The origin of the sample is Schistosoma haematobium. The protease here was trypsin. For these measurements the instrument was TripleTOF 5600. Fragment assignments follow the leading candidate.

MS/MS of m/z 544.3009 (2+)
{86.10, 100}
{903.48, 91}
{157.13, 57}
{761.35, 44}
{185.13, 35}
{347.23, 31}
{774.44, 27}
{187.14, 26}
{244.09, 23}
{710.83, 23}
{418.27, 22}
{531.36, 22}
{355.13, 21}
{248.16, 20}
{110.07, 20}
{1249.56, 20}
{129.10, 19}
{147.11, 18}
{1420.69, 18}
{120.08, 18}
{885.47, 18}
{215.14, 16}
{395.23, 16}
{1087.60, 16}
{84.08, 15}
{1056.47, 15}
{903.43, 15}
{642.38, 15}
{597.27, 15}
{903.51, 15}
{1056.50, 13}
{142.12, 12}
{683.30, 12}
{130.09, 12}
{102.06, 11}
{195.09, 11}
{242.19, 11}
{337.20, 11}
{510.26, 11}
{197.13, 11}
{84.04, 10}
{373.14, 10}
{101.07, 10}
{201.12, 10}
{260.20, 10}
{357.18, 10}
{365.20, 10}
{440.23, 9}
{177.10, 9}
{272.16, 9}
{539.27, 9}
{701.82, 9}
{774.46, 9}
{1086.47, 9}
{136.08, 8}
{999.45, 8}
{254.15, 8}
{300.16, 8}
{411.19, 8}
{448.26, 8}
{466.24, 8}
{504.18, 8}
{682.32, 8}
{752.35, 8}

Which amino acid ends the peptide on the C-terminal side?
Residue: lysine (K).

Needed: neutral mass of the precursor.
It is 1086.587 Da, since (m/z − 1.00728) × 2 gives that value.

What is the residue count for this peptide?
It has 10 residues.

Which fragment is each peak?
147.11 [y1+], 260.20 [y2+], 347.23 [y3+], 418.27 [y4+], 531.36 [y5+], 774.44 [y7+], 903.48 [y8+], 185.13 [b2+], 129.10 [y1-H2O+], 130.09 [y1-NH3+], 242.19 [y2-H2O+], 642.38 [y6-NH3+], 885.47 [y8-H2O+], 411.19 [b4-H2O+], 157.13 [a2+], 1087.60 [p+], 201.12 [internal SL], 244.09 [internal DQ], 254.15 [internal LAS-H2O], 272.16 [internal LAS], 355.13 [internal EDQ-H2O], 357.18 [internal DQL], 373.14 [internal EDQ], 84.04 [E-H2O immonium], 84.08 [K-NH3 immonium], 86.10 [L/I immonium], 101.07 [Q immonium], 102.06 [E immonium]

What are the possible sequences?
ALEDQLASLK
Reliability: 99%

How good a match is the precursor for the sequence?
The m/z should be 544.3033 in theory, so the error is -4.4 ppm.